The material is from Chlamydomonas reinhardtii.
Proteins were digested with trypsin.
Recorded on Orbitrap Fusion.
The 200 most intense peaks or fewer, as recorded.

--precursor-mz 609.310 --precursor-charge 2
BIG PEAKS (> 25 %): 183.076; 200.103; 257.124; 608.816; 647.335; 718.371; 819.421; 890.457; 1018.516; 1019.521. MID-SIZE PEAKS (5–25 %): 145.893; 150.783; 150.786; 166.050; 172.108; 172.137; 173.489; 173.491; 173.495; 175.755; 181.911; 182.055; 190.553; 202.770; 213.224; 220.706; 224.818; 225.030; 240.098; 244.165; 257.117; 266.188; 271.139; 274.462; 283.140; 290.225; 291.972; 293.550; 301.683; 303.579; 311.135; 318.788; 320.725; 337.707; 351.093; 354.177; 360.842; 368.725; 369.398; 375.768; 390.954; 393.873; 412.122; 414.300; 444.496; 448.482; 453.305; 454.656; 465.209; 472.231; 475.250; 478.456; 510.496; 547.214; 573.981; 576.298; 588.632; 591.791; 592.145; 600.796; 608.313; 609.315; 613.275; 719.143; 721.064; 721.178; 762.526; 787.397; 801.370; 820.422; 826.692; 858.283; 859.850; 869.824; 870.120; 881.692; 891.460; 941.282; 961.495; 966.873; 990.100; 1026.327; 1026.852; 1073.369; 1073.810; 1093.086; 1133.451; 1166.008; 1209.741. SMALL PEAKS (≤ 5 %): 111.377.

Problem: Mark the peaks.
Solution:
1018.516	y11
890.457	y9
1019.521	y11 iso1
183.076	b2-NH3
718.371	y7
819.421	y8
200.103	b2
647.335	y6
257.124	b3
891.460	y9 iso1
311.135	b4-NH3
820.422	y8 iso1
961.495	y10
475.250	y4
576.298	y5
240.098	b3-NH3
600.796	parent-NH3++
172.108	a2

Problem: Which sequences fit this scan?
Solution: AQGAATAATEQAK
Reliability: near certain, 99%
Next best: nothing close

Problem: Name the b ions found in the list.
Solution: b2 and b3.